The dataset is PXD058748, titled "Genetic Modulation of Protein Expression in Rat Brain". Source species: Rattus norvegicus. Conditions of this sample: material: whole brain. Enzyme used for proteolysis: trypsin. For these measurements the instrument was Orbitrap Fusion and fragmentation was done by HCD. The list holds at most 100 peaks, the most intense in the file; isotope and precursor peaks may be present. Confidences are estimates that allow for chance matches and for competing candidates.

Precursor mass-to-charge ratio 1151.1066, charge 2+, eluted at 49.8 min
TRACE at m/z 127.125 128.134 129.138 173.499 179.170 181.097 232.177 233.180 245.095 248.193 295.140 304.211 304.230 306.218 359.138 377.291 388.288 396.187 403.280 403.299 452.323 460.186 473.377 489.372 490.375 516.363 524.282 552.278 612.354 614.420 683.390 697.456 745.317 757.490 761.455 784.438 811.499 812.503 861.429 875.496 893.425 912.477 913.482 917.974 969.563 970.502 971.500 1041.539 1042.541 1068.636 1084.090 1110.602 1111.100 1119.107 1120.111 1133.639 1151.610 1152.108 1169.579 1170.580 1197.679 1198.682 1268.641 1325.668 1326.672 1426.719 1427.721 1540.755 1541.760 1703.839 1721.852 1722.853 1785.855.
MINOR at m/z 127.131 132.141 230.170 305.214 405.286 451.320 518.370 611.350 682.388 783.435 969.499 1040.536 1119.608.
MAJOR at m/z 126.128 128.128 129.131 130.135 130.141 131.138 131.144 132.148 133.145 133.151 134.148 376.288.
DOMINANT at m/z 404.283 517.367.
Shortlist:
- [+304.2071]-VLPM[+15.9949]NTGVEAGETAC[+57.0215]K[+304.2071] | high, 99%
Mods: a TMTpro tag on the N-terminus, oxidation on M4, carbamidomethylation on C15 and a TMTpro tag on K16
Chemical formula: C85[13C]14H167N21[15N]4O32S2
Theoretical neutral mass: 2300.2001 Da
Error: -0.7 ppm
Explained intensity: 88%
Protein: Ornithine aminotransferase, mitochondrial (Oat, P04182)
Location: 136-151
Taxon: Rattus norvegicus
Identified fragments:
451.320 → y(1)
611.350 → y(2)
682.388 → y(3)
783.435 → y(4)
912.477 → y(5)
969.499 → y(6)
1040.536 → y(7)
1169.579 → y(8)
1268.641 → y(9)
1325.668 → y(10)
1426.719 → y(11)
1540.755 → y(12)
404.283 → b(1)
517.367 → b(2)
614.420 → b(3)
761.455 → b(4)
875.496 → b(5)
697.456 → b(4)-CH4SO
811.499 → b(5)-CH4SO
969.563 → b(7)-CH4SO
1068.636 → b(8)-CH4SO
1197.679 → b(9)-CH4SO
376.288 → a(1)
489.372 → a(2)
1119.107 → parent-CH4SO++
245.095 → int(PM[+15.9949])
359.138 → int(PM[+15.9949]N)
460.186 → int(PM[+15.9949]NT)
305.214 → intact tag
126.128 → tag reporter
127.125 → tag reporter
127.131 → tag reporter
128.128 → tag reporter
128.134 → tag reporter
129.131 → tag reporter
129.138 → tag reporter
130.135 → tag reporter
130.141 → tag reporter
131.138 → tag reporter
131.144 → tag reporter
132.141 → tag reporter
132.148 → tag reporter
133.145 → tag reporter
133.151 → tag reporter
134.148 → tag reporter
306.218 → intact tag isotope
377.291 → a(1) isotope
405.286 → b(1) isotope
452.323 → y(1) isotope
490.375 → a(2) isotope
518.370 → b(2) isotope
612.354 → y(2) isotope
683.390 → y(3) isotope
784.438 → y(4) isotope
812.503 → b(5)-CH4SO isotope
913.482 → y(5) isotope
970.502 → y(6) isotope
971.500 → y(6) 2nd isotope
1041.539 → y(7) isotope
1042.541 → y(7) 2nd isotope
1170.580 → y(8) isotope
1198.682 → b(9)-CH4SO isotope
1326.672 → y(10) isotope
1541.760 → y(12) isotope